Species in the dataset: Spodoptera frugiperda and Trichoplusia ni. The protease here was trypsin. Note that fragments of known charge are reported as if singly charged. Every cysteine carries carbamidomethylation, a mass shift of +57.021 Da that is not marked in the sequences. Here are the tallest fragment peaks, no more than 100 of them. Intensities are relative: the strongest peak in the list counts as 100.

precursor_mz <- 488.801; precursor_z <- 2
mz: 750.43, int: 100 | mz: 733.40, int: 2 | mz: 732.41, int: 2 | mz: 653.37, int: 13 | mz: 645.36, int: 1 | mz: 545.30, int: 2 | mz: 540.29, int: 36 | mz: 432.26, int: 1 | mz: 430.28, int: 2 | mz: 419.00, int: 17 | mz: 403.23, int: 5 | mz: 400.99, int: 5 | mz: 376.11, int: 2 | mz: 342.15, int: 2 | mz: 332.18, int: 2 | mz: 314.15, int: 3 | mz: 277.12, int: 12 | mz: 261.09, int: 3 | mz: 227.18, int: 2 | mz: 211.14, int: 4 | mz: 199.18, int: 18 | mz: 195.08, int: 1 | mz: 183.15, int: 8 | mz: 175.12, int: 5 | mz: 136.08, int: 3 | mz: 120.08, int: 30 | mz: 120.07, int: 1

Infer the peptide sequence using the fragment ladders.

For precursor m/z 488.801 and charge 2+: neutral mass 975.587 Da.

Take water plus a proton (19.018) as the start and read the y series from the C-terminus:
y1 175.12: +156.10 = R
y3 403.23: +228.11 = a gap, perhaps D + L/I, or E + V, or M + P
y4 540.29: +137.06 = H
y5 653.37: +113.08 = L/I
y6 750.43: +97.06 = P
MH+ - last y ion: 226.16 = maybe L/I + L/I

The steps fix (226.16 Da)PLH(228.11 Da)R, where a mass stands for residues that they leave open. Leu and Ile weigh the same, so both are written L.

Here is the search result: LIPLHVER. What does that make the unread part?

226.16: LI, 226.168 by calculation
228.11: VE, 228.111 by calculation
Total: 975.587 Da calculated, 975.587 Da from the precursor.

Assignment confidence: 99%
Interpreted peaks: 175.12 y1, 403.23 y3, 540.29 y4, 653.37 y5, 750.43 y6, 432.26 y7++, 227.18 b2, 732.41 y6-H2O, 733.40 y6-NH3, 199.18 a2, 183.15 internal-IP-CO, 211.14 internal-IP